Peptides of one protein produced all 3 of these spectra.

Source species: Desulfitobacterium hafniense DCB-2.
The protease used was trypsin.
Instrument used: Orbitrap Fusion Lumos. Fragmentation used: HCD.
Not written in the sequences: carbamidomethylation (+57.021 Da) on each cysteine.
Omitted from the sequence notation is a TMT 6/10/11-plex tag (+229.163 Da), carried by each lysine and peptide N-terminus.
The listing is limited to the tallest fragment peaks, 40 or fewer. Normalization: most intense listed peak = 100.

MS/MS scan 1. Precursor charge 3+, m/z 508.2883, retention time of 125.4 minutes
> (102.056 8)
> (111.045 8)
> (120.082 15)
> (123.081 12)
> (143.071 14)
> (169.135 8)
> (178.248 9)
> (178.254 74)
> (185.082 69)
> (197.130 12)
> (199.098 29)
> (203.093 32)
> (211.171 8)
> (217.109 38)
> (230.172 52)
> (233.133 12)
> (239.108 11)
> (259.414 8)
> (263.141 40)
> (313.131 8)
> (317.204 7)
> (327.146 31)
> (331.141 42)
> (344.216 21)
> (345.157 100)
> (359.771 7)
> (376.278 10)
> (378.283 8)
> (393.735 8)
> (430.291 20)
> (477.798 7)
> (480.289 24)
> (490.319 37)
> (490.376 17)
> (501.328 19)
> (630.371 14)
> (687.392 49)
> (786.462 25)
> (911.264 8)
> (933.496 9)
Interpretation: SLAEGVM[+15.9949]LLTPF
Estimated confidence: almost certain, 99%
Fragment matches: 230.172 (intact tag); 687.392 (b(5)); 263.141 (y(2)); 786.462 (b(6)); 430.291 (b(2)); 501.328 (b(3)); 120.082 (imm(F)); 630.371 (b(4)); 933.496 (b(7)); 102.056 (imm(E)); 317.204 (b(1))

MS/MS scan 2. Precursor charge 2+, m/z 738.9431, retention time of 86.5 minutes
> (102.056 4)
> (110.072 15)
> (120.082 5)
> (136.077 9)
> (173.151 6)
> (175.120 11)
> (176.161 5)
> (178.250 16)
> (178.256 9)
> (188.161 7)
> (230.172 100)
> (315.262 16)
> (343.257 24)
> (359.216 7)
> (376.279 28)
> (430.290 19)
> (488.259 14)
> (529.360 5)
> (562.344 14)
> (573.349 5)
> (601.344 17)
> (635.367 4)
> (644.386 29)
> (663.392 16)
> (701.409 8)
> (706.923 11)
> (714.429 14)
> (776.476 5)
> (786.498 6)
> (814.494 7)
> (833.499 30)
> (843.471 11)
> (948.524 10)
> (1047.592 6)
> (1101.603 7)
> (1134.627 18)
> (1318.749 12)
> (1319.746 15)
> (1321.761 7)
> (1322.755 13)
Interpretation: ISVDGLTGEK
Estimated confidence: almost certain, 99%
Fragment matches: 230.172 (intact tag); 833.499 (y(6)); 644.386 (b(4)); 376.279 (y(1)); 343.257 (b(1)); 430.290 (b(2)); 1134.627 (y(9)); 315.262 (a(1)); 663.392 (y(4)); 562.344 (y(3)); 948.524 (y(7)); 701.409 (b(5)); 814.494 (b(6)); 1101.603 (b(9)); 1047.592 (y(8)); 786.498 (a(6)); 529.360 (b(3)); 776.476 (y(5)); 102.056 (imm(E))

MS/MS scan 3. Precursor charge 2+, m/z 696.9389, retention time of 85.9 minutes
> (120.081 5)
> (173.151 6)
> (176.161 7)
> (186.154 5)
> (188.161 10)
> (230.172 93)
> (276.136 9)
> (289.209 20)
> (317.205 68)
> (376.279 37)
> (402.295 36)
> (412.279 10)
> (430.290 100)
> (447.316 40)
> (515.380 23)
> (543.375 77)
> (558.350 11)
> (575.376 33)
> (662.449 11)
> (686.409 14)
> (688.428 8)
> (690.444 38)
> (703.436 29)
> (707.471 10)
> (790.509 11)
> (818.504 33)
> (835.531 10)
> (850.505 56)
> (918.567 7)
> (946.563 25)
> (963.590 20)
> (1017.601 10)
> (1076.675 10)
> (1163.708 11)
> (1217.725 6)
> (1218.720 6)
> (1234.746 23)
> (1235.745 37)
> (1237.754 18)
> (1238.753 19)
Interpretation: SLIFQQAK
Estimated confidence: almost certain, 99%
Fragment matches: 430.290 (b(2)); 230.172 (intact tag); 543.375 (b(3)); 317.205 (b(1)); 850.505 (y(5)); 447.316 (y(2)); 690.444 (b(4)); 376.279 (y(1)); 402.295 (a(2)); 818.504 (b(5)); 575.376 (y(3)); 703.436 (y(4)); 946.563 (b(6)); 515.380 (a(3)); 289.209 (a(1)); 963.590 (y(6)); 686.409 (y(4)-NH3); 662.449 (a(4)); 558.350 (y(3)-NH3); 790.509 (a(5)); 1017.601 (b(7)); 412.279 (b(2)-H2O); 1076.675 (y(7)); 276.136 (int FQ); 688.428 (precursor-NH3++); 918.567 (a(6)); 120.081 (imm(F))

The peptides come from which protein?
Extracellular ligand-binding receptor (Dhaf_4926, B8G0I4).

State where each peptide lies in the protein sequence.
SLIFQQAK (249-256), SLAEGVMLLTPF (282-293), ISVDGLTGEK (360-369).

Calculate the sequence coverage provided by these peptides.
covered=30; length=396 residues; coverage=8%